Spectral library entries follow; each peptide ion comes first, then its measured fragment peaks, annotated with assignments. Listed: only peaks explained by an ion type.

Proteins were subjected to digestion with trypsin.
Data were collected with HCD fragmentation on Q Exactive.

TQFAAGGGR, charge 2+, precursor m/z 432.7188
74.06 / 93 (a1)
84.05 / 30 (imm Q-NH3)
101.07 / 24 (imm Q)
120.08 / 24 (imm F)
158.09 / 8 (y1-NH3)
175.12 / 28 (y1)
186.09 / 9 (int(AGG))
202.12 / 10 (a2)
212.10 / 13 (b2-H2O)
230.11 / 100 (b2)
329.16 / 8 (y4-NH3)
346.18 / 24 (y4)
417.22 / 43 (y5)
488.26 / 50 (y6)
635.33 / 81 (y7)
Confidence: near certain, 99%